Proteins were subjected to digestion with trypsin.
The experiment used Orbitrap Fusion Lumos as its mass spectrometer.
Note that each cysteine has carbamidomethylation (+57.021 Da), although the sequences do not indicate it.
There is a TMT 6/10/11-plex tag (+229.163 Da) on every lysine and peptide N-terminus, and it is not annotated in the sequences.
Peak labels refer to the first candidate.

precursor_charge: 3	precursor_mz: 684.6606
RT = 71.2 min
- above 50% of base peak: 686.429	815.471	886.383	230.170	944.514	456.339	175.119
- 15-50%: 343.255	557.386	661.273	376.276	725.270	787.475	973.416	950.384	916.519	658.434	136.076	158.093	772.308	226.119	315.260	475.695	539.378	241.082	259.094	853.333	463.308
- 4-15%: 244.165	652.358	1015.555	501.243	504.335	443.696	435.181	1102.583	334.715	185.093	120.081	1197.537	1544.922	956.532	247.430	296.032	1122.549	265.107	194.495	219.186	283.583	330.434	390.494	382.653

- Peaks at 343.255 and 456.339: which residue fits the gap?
  The spacing comes out at 113.084. That corresponds to leucine or isoleucine (L/I), residue mass 113.084.

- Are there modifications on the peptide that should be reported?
  Yes; oxidation on M13.

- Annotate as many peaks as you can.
  158.093 → y(1)-NH3
175.119 → y(1)
185.093 → internal SP
226.119 → internal PQ
230.170 → tag ion
241.082 → internal EE-H2O
259.094 → internal EE
315.260 → a(1)
343.255 → b(1)
443.696 → y(7)-CH4SO^2
456.339 → b(2)
475.695 → y(7)^2
501.243 → y(4)-CH4SO
539.378 → b(3)-H2O
557.386 → b(3)
658.434 → a(4)
661.273 → y(5)-CH4SO
686.429 → b(4)
725.270 → y(5)
787.475 → a(5)
815.471 → b(5)
853.333 → y(6)
886.383 → y(7)-CH4SO
916.519 → a(6)
944.514 → b(6)
950.384 → y(7)
973.416 → y(8)-CH4SO
1015.555 → b(7)
1102.583 → b(8)

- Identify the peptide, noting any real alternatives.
  #1 ILTEEEASPQCQM(+15.99)DR: confident

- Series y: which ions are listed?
  y1, y5, y6 and y7.

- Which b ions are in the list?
  b1, b2, b3, b4, b5, b6, b7 and b8.

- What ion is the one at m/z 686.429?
  The annotation at m/z 686.429 is b(4), which stands for the first 4 residues (ILTE), charge 1+.